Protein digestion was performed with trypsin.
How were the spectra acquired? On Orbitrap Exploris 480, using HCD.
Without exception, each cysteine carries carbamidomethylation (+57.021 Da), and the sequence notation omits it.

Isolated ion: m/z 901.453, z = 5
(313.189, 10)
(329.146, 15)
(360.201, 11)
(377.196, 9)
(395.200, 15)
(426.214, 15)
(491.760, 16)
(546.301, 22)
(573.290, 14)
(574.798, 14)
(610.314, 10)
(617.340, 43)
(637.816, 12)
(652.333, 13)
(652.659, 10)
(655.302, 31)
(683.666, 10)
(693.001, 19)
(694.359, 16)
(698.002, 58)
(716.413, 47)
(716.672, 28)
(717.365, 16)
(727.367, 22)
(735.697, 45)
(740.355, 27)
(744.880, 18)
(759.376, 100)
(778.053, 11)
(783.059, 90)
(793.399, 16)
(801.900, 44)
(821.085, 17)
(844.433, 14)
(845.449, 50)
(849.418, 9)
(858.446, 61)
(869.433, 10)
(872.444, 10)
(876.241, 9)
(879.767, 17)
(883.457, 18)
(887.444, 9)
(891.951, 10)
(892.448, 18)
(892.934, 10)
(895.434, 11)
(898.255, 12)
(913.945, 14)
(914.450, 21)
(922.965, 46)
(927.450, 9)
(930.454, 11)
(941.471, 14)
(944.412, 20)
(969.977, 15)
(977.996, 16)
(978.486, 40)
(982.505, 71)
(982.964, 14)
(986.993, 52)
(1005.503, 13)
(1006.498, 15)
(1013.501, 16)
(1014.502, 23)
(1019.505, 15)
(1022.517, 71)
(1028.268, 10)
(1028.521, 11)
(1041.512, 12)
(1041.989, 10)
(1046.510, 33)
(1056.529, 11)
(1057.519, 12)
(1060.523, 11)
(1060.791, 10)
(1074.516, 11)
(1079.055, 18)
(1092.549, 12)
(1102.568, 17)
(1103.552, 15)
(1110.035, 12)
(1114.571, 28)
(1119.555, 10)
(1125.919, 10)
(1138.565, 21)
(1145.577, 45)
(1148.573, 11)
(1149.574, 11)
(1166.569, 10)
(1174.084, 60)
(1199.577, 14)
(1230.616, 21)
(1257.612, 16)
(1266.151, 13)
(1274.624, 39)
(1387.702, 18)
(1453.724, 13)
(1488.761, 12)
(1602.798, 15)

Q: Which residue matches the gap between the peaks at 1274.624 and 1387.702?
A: That is a gap of 113.078, so it matches leucine or isoleucine (L/I) (residue mass 113.084).

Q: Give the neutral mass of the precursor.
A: It is 4502.229 Da, since (m/z − 1.00728) × 5 gives that value.

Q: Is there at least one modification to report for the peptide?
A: No modifications to list.

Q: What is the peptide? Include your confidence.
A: KHEAFESDLAAHQDRVEQIAAIAQELNTLEYHEVASVNAR
Chance of being right: 0.99

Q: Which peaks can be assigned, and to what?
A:
759.376 → b20³⁺
783.059 → b21³⁺
1022.517 → y18²⁺
982.505 → y9
858.446 → y15²⁺
1174.084 → b21²⁺
698.002 → b18³⁺
986.993 → y17²⁺
845.449 → y8
716.413 → y7
922.965 → y16²⁺
735.697 → b19³⁺
1145.577 → y10
801.900 → y14²⁺
617.340 → y6
978.486 → y17-NH3²⁺
1274.624 → y11
1046.510 → b18²⁺
1114.571 → y20²⁺
546.301 → y5
914.450 → y16-NH3²⁺
1138.565 → b20²⁺
1230.616 → b22²⁺
944.412 → b8
1079.055 → y19²⁺
744.880 → y13²⁺
1387.702 → y12
1257.612 → b23-NH3²⁺
977.996 → y17-H2O²⁺
1013.501 → y18-H2O²⁺
491.760 → y9²⁺
694.359 → y12²⁺
793.399 → y14-NH3²⁺
1602.798 → y14
329.146 → internal-AQE
395.200 → b3
844.433 → b23³⁺
573.290 → y10²⁺
1199.577 → b11
913.945 → y16-H2O²⁺
1266.151 → b23²⁺
1488.761 → y13
1057.519 → b9
637.816 → y11²⁺
360.201 → y3
1149.574 → y31³⁺
1056.529 → y28³⁺
1125.919 → y30³⁺
313.189 → internal-QIA
377.196 → b3-H2O

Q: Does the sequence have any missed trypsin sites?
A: 2; cleavage was missed after K1 and R15.